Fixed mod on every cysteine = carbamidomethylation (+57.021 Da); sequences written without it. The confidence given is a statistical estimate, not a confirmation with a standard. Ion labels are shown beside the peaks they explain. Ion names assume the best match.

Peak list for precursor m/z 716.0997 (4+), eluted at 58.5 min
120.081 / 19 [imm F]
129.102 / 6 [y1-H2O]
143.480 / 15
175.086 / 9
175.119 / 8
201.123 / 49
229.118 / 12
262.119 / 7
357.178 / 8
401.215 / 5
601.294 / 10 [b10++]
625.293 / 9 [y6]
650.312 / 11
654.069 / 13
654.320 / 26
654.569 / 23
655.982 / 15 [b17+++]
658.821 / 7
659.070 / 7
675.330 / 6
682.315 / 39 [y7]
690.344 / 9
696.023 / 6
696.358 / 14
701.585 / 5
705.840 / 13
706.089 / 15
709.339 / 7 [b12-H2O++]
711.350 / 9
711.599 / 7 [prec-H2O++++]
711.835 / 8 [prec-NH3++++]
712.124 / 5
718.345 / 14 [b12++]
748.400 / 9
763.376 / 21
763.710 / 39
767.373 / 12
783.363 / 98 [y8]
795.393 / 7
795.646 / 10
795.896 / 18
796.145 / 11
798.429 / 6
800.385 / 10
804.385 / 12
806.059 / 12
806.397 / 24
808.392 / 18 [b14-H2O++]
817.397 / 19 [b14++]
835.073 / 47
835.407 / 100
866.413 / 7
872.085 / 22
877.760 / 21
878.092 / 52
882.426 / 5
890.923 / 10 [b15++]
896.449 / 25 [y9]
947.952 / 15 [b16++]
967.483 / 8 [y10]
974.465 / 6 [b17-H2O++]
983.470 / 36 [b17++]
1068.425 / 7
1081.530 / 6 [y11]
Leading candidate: SYQKHTDILDFSPTFNAITGYNGSGK (0.90)
Mods: none
Share of listed intensity explained: 34%
Bonds covered: 9 of 25
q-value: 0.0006

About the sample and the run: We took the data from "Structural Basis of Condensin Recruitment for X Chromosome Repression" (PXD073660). Sample from Caenorhabditis elegans. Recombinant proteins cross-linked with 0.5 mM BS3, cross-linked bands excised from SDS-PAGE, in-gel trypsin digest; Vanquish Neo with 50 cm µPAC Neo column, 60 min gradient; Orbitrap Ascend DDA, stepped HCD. The sample: treatment: BS3 cross-linking; dose: 0.5 mM BS3; extract: in-gel trypsin digest of cross-linked bands. Protease: trypsin. Data acquired on Orbitrap Ascend.